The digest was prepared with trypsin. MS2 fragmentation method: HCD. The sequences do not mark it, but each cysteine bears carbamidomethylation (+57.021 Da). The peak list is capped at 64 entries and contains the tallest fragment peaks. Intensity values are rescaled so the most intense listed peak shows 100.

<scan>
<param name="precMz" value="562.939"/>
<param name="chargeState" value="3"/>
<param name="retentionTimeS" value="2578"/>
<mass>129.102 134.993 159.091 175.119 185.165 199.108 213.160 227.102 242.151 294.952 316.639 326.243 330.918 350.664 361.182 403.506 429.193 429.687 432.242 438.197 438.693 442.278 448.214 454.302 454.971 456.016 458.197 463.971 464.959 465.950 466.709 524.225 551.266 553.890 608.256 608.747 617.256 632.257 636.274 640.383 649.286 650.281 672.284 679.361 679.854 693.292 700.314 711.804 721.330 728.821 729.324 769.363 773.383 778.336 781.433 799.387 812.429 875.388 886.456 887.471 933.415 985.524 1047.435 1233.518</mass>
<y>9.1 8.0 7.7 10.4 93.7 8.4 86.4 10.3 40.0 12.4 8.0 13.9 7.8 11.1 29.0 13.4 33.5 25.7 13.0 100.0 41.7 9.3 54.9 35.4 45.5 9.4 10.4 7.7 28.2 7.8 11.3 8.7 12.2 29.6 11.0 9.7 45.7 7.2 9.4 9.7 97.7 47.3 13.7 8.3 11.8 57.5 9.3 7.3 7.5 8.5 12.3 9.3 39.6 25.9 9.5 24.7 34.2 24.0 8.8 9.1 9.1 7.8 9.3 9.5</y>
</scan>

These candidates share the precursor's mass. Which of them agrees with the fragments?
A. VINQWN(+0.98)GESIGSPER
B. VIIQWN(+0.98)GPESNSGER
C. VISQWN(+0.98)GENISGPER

VIIQWN(+0.98)GPESNSGER, listed as B. Number of matched b and y ions: 2 for A, 17 for B and 2 for C.

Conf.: near certain
Assigned peaks: immonium W 159.091; y1 175.119; a2 185.165; int. PE-CO 199.108; b2 213.160; int. PE 227.102; int. IQ 242.151; y6-NH3^2 316.639; b3 326.243; y3 361.182; y8-H2O^2 429.193; y8-NH3^2 429.687; y8^2 438.197; y4 448.214; b4 454.302; y9-NH3^2 458.197; y9^2 466.709; y10^2 524.225; y11-H2O^2 608.256; y11-NH3^2 608.747; y11^2 617.256; y6-NH3 632.257; b5 640.383; y6 649.286; y12-H2O^2 672.284; y13-H2O^2 728.821; y13-NH3^2 729.324; y7 778.336; b7 812.429; y8 875.388; y10 1047.435; y11 1233.518